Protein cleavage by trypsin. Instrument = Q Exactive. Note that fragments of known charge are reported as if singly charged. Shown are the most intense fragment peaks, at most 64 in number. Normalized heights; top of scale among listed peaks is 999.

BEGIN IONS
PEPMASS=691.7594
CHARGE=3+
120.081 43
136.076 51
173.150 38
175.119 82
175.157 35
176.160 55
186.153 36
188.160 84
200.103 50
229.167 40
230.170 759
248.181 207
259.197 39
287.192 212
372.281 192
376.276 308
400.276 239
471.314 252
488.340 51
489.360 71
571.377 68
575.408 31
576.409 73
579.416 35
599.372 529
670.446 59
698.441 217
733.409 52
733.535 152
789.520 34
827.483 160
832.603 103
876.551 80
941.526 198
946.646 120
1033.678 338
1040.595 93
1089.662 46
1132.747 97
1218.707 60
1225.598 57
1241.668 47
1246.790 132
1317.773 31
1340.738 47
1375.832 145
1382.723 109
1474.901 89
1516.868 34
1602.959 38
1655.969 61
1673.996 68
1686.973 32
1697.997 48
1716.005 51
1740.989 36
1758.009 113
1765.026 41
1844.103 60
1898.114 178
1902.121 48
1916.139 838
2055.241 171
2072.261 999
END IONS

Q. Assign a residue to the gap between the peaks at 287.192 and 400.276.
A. The match is leucine or isoleucine (L/I): gap 113.084, residue mass 113.084.

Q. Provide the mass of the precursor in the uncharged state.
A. Subtract 1.00728 from the m/z and multiply the result by 3: 2072.256 Da.

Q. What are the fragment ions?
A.
- y1, 376.276
- y2, 733.535
- y3, 832.603
- y4, 946.646
- y5, 1033.678
- y6, 1132.747
- y7, 1246.790
- y8, 1375.832
- y9, 1474.901
- y10, 1602.959
- y11, 1673.996
- b1, 287.192
- b2, 400.276
- b3, 471.314
- b4, 599.372
- b5, 698.441
- b6, 827.483
- b7, 941.526
- b8, 1040.595
- b10, 1241.668
- b11, 1340.738
- b12, 1697.997
- a1, 259.197
- a2, 372.281
- a4, 571.377
- a5, 670.446
- int(AQ), 200.103
- whole tag, 230.170

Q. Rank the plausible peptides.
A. (tmt)-GIAQVENVSNVK(tmt)K(tmt)
Confidence: 0.99

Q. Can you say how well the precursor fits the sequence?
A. A theoretical m/z of 691.7594 puts the error at +0.1 ppm.